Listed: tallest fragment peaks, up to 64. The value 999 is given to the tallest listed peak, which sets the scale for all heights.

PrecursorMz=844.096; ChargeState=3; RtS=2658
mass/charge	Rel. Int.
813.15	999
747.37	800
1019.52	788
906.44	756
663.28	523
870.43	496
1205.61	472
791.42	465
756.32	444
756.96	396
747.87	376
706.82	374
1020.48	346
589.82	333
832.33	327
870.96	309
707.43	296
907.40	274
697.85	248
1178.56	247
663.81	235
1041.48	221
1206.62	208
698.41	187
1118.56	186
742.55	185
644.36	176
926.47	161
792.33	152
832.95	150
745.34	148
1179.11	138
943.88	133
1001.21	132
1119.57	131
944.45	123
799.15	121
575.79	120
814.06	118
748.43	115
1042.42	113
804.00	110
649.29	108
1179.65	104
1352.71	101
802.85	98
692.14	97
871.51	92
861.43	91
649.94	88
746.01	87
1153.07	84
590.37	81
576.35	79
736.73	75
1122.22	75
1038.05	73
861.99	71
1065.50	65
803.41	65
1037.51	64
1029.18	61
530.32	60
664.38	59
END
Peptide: ILDDLRAEDHFSVIDFNQNIR
Certainty: near certain, 99%
Mods: none
Elemental formula: C111H172N32O36
Theoretical neutral mass: 2529.2612 Da
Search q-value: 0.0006
Protein: Inter-alpha-trypsin inhibitor heavy chain H2 (ITIH2, P19823)
Species: Homo sapiens
Specificity: one end was not made by the enzyme
Assigned peaks:
  530.32 y4
  589.82 b10²⁺
  644.36 y5
  663.28 b11²⁺
  692.14 y17³⁺
  697.85 b12-H2O²⁺
  706.82 b12²⁺
  745.34 y12²⁺
  747.37 b13-H2O²⁺
  756.32 b13²⁺
  791.42 y6
  792.33 y6 isotope
  802.85 y13²⁺
  804.00 b14-H2O²⁺
  813.15 b14²⁺
  861.43 b15-H2O²⁺
  870.43 b15²⁺
  906.44 y7
  907.40 y7 isotope
  926.47 b8
  943.88 b16²⁺
  1001.21 b17²⁺
  1019.52 y8
  1020.48 y8 isotope
  1037.51 y17²⁺
  1041.48 b9
  1042.42 b9 isotope
  1065.50 b18²⁺
  1118.56 y9
  1119.57 y9 isotope
  1122.22 b19²⁺
  1178.56 b10 or b20²⁺
  1205.61 y10
  1206.62 y10 isotope
  1352.71 y11

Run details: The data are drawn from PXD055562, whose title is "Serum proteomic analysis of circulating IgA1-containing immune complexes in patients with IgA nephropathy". The sample comes from Homo sapiens. Sample conditions: material: blood serum; extract: monomeric IgA1 fraction. Digestion protease: trypsin. The instrument was LTQ Orbitrap Velos. Low-resolution MS/MS; allow 0.5 m/z on fragment masses.